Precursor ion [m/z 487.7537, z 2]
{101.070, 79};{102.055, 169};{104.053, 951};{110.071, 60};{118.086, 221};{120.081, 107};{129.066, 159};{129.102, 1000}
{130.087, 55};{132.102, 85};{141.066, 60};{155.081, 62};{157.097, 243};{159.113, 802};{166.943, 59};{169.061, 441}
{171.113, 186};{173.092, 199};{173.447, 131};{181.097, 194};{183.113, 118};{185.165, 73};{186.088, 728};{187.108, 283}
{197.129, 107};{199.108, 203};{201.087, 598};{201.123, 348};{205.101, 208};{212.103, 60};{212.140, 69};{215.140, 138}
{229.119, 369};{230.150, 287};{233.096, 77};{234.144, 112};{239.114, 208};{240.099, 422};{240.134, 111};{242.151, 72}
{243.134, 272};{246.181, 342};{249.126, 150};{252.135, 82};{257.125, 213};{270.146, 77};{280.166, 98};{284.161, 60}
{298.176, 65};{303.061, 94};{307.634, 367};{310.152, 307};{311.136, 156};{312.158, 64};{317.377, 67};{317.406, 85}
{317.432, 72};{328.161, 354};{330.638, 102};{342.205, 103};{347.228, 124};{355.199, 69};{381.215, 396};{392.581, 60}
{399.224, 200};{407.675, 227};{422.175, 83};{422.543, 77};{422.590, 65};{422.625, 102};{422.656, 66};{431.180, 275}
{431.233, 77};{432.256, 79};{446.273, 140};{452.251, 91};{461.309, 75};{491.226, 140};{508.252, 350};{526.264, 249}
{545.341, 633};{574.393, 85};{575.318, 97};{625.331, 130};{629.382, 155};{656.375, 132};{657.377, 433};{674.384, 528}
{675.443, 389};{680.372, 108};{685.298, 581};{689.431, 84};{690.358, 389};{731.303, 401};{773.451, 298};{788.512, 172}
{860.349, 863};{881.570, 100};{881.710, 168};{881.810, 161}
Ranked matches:
1. QQAPTVTMV (0.99)
PTMs: none; Elemental formula: C41H71N11O14S; Theoretical neutral mass: 973.4903 Da; Organism: Homo sapiens; Precursor neutral mass: 973.493 Da
Fragment matches:
* 118.09 = y(1)
* 249.13 = y(2)
* 257.13 = b(2)
* 328.16 = b(3)
* 526.26 = b(5)
* 625.33 = b(6)
* 431.23 = y(4)-H2O
* 239.11 = b(2)-H2O
* 240.10 = b(2)-NH3
* 310.15 = b(3)-H2O
* 311.14 = b(3)-NH3
* 508.25 = b(5)-H2O
* 101.07 = a(1)
* 104.05 = imm. M

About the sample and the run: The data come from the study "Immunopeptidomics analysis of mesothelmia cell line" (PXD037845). Organism: Homo sapiens. Sample preparation did not include digestion with a protease. Instrument | Orbitrap Fusion.